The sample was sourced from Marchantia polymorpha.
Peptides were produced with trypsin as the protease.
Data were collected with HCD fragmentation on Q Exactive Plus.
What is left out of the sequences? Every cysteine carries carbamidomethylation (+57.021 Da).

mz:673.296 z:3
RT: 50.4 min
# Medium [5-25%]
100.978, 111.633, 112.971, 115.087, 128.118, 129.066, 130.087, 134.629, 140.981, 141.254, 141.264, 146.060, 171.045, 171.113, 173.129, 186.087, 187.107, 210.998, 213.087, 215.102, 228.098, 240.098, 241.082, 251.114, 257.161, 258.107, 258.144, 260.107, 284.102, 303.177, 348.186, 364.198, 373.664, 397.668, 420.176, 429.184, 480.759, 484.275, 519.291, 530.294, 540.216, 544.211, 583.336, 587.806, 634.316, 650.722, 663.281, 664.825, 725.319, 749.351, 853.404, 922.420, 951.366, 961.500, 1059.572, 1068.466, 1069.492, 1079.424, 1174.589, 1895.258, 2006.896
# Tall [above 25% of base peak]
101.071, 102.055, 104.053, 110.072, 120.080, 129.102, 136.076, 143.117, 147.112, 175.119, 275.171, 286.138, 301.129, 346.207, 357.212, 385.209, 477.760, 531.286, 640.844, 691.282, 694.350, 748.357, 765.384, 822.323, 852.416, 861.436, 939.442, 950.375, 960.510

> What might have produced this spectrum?
1. YHQDFMQESSAYGQAQK (prob. 0.99)

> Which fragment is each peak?
147.112 y1+ +K | 275.171 y2+ +Q | 346.207 y3+ +A | 531.286 y5+ +GQ | 694.350 y6+ +Y | 765.384 y7+ +A | 852.416 y8+ +S | 939.442 y9+ +S | 301.129 b2+ +YH | 429.184 b3+ +Q | 544.211 b4+ +D | 691.282 b5+ +F | 822.323 b6+ +M | 950.375 b7+ +Q | 1079.424 b8+ +E | 540.216 b8++ | 129.102 y1-H2O+ | 130.087 y1-NH3+ | 257.161 y2-H2O+ | 258.144 y2-NH3+ | 748.357 y7-NH3+ | 922.420 y9-NH3+ | 663.281 a5+ | 186.087 int GQ | 240.098 int QE-H2O | 258.107 int QE | 260.107 int MQ | 101.071 imm. Q | 102.055 imm. E | 104.053 imm. M | 110.072 imm. H | 120.080 imm. F | 136.076 imm. Y
Apparently also in the isolation window: GIDVVLNDESKR [z=2] - 171.113 b2+ | 175.119 y1+ | 286.138 b3+ | 385.209 b4+ | 484.275 b5+ | 519.291 y4+ | 634.316 y5+ | 861.436 y7+ | 960.510 y8+ | 1059.572 y9+